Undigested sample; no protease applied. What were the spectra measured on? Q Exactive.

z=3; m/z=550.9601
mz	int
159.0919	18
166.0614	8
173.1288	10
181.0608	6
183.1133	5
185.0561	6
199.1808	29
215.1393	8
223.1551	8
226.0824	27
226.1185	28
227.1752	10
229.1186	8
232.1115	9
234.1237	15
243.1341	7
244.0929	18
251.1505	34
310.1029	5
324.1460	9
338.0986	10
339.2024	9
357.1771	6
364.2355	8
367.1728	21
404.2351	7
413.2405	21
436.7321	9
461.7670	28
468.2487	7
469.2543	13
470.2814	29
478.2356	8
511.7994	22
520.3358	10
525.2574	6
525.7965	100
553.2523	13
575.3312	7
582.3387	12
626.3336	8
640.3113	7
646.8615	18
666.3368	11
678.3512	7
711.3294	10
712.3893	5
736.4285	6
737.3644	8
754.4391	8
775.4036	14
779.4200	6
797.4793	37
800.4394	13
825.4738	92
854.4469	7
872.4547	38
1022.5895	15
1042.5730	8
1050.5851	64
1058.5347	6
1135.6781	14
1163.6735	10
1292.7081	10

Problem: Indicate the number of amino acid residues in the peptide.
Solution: 14 amino acid residues.

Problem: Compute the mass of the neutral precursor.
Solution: 1649.858 Da, where the mass equals 3 times (m/z − 1.00728).

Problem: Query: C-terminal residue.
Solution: Residue: proline (P).

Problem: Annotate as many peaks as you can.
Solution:
m/z 215.14: int IE-28
m/z 223.16: a2
m/z 226.08: int EN-18
m/z 226.12: int PQ
m/z 243.13: int IE
m/z 244.09: int EN
m/z 251.15: b2
m/z 339.20: int PQI
m/z 357.18: int IEN
m/z 364.24: b3
m/z 404.24: b7-18^2+
m/z 413.24: b7^2+
m/z 461.77: b8^2+
m/z 468.25: int PQIE
m/z 520.34: b4
m/z 525.80: b9^2+
m/z 582.34: b10^2+
m/z 646.86: b11^2+
m/z 711.33: y6-18
m/z 736.43: b6-18
m/z 754.44: b6
m/z 797.48: a7
m/z 825.47: b7
m/z 1022.59: a9
m/z 1050.59: b9
m/z 1135.68: a10
m/z 1163.67: b10
m/z 1292.71: b11

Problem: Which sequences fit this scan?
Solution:
#1 LHLRFSAPQIENEP	0.99

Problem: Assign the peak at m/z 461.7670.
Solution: m/z 461.7670 represents b8^2+, namely the first 8 residues (LHLRFSAP), charge 2+.